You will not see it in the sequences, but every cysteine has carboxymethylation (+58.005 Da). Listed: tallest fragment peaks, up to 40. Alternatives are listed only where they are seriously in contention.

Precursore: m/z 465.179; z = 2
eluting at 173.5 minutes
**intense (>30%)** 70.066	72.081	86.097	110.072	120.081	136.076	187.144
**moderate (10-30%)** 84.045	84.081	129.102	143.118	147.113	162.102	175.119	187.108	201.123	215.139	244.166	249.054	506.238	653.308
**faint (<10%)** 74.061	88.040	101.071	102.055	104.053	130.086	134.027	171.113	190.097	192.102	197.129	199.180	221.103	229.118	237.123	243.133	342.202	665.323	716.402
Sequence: DCFGCLR
Match probability: 95%
Alternative assignments: none close
Mods: only the fixed ones
Formula: C37H56N10O14S2
Backbone bonds with an ion: 3 of 6
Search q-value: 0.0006
Precursor neutral mass: 928.343 Da
Residues the ladder does not order: D1-C2, G4-L6
What each peak is:
- 175.12: y1
- 506.24: y4
- 653.31: y5
- 88.04: a1
- 249.05: a2
- 86.10: L/I immonium
- 120.08: F immonium

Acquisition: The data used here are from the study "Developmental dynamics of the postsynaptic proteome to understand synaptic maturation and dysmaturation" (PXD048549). Species in the dataset: Callithrix jacchus and Mus musculus. The sample: health: normal; time: adult; extract: postsynaptic density fraction. Peptides were generated by digestion with trypsin. How were the spectra acquired? On Q Exactive HF-X, using HCD.